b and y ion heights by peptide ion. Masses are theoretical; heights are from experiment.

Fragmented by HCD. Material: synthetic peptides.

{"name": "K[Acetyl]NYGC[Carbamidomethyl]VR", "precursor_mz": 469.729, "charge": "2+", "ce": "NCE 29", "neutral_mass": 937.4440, "mass": [654.303,768.346,491.239,285.156,175.119,434.218,448.219,274.187], "ab": [999,679,539,370,140,80,80,60], "annotation": ["y5","y6","y4","b2","y1","y3","b3","y2"]}

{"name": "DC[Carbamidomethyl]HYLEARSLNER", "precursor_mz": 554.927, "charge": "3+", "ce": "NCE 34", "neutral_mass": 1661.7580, "mass": [625.828,423.233,694.357,544.296,175.119,413.124,487.754,276.065,618.321,576.187,418.204,531.289,818.314,304.162,387.714,523.230,689.271,680.309], "ab": [999,979,559,539,310,240,160,90,80,60,50,30,30,20,20,20,20,10], "annotation": ["y10++","y7++","y11++","y9++","y1","b3","y8++","b2","y5","b4","y3","y4","b6","y2","y6++","b8++","b5","b11++"]}

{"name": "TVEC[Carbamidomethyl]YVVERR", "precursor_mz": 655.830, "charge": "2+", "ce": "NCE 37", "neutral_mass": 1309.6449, "mass": [175.119,201.123,491.250,555.772,331.220,605.306,330.166,1110.536,559.331,658.399,981.493,821.463,490.197,411.235,1136.541,460.263,653.260,329.703,752.328], "ab": [999,819,549,410,390,210,190,180,140,140,130,120,110,100,90,80,70,50,50], "annotation": ["y1","b2","y7++","y8++","y2","y9++","b3","y8","y4","y5","y7","y6","b4","y6++","b9","y3","b5","y5++","b6"]}

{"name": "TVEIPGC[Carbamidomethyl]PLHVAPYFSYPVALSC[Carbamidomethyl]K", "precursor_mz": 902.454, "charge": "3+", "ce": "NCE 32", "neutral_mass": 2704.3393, "mass": [330.166,201.123,774.418,394.175,1132.056,578.297,1431.698,307.143,507.260,1502.735,443.250,1024.513,937.481,1171.582,147.113,387.713,1601.803,677.365,869.935,975.003,1188.598,1274.656,1738.862,716.352,1334.645], "ab": [999,899,390,220,190,180,130,120,110,100,60,60,50,40,30,30,30,20,20,20,20,20,20,10,10], "annotation": ["b3","b2","y7","y3","y20++","y5","y12","y2","y4","y13","b4","y9","y8","y10","y1","y7++","y14","y6","y15++","y17++","y21++","b12","y15","y12++","y11"]}

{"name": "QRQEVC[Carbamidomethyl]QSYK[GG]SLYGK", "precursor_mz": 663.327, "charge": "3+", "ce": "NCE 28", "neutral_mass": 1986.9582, "mass": [641.337,1059.547,809.452,204.134,567.314,972.515,801.367,542.268,367.198,929.426,486.761,1179.521,401.187,1016.458,1187.605,674.322,530.277,508.733,465.217,711.333,147.113,892.923,480.282,271.638,321.172,405.229,754.849,1347.636,921.434,285.167,811.391,594.306,723.856], "ab": [999,859,749,679,649,619,599,549,480,330,270,260,250,240,230,220,210,200,170,170,160,160,140,120,120,120,100,100,90,80,80,60,50], "annotation": ["b5","y8","y6","y2","y5","y7","b6","b4","y3","b7","y7++","b9","b6++","b8","y9","y10++","y8++","b8++","b7++","b10++","y1","b13++","y4","b4++","b5++","y6++","b11++","y10","b14++","b2","b12++","y9++","y11++"]}

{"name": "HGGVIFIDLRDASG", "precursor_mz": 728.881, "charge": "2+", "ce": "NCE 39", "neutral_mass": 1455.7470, "mass": [618.321,195.088,351.178,252.109,1319.695,993.500,1106.584,1262.674,733.348,464.262,505.237,611.330,846.432,1205.652,163.071,839.441], "ab": [999,649,420,410,260,230,160,140,120,110,80,70,70,50,40,40], "annotation": ["y6","b2","b4","b3","y13","y9","y10","y12","y7","b5","y5","b6","y8","y11","y2","b8"]}

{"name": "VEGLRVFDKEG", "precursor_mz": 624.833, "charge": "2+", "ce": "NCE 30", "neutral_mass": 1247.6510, "mass": [587.317,916.489,229.118,1044.584,1020.547,510.777,801.462,333.177,522.795,575.299,555.325,1149.590,205.082,654.393,286.140,448.204,850.442,595.272], "ab": [999,559,330,310,230,170,160,150,140,130,90,90,80,80,70,50,50,40], "annotation": ["b10++","b8","b2","b9","y9","y9++","b7","y3","b9++","y10++","b5","y10","y2","b6","b3","y4","y7","y5"]}

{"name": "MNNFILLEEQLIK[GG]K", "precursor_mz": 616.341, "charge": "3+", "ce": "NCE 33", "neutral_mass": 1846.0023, "mass": [389.251,502.335,615.419,1001.563,872.520,507.202,620.286,743.477,246.091,733.370,1114.647,360.134,147.113,1227.731,846.454,557.827,614.369,1340.815,975.497,372.242,436.764,501.285,670.911,858.488,1104.539,1232.598,1487.883], "ab": [999,869,749,470,430,380,380,320,300,290,280,230,210,180,100,70,70,60,50,30,20,20,20,20,20,20,10], "annotation": ["y2","y3","y4","y7","y6","b4","b5","y5","b2","b6","y8","b3","y1","y9","b7","y8++","y9++","y10","b8","y5++","y6++","y7++","y10++","y13++","b9","b10","y11"]}

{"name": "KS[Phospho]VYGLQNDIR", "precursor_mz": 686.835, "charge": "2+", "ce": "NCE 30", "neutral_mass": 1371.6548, "mass": [288.203,978.500,815.437,1077.569,645.331,1085.466,175.119,517.273,1244.567,758.416,296.101,489.754,403.230,728.338,558.232], "ab": [999,460,420,340,170,160,120,120,110,100,70,50,30,30,20], "annotation": ["y2","y8","y7","y9","y5","b9","y1","y4","y10","y6","b2","y8++","y3","b6","b4"]}

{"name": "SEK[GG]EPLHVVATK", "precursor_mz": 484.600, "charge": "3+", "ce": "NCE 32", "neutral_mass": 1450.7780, "mass": [864.530,147.113,517.334,418.266,654.393,432.769,217.082,618.359,327.700,248.160,319.198,993.573,497.290,459.220,468.233,767.477], "ab": [999,629,539,490,490,480,470,420,310,290,230,180,170,130,120,110], "annotation": ["y8","y1","y5","y4","y6","y8++","b2","y10++","y6++","y2","y3","y9","y9++","b3","b7++","y7"]}

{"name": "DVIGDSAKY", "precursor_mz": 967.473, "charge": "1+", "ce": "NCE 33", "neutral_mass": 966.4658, "mass": [310.176,640.294,215.103,468.245,753.378,328.187,587.267,381.213,500.235,385.208,583.272,658.304,852.446,786.399,182.081], "ab": [999,849,719,639,460,370,300,250,250,220,170,140,130,70,10], "annotation": ["y2","y6","b2","y4","y7","b3","b6","y3","b5","b4","y5","b7","y8","b8","y1"]}

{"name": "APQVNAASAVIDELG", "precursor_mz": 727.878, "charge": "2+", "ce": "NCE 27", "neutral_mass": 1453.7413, "mass": [909.479,1266.632,810.410,189.123,1022.563,1137.590,581.304,510.267,652.341,739.373,396.224,433.193,546.277], "ab": [999,460,440,430,320,280,140,120,110,110,70,40,40], "annotation": ["b10","b13","b9","y2","b11","b12","b6","b5","b7","b8","b4","y4","y5"]}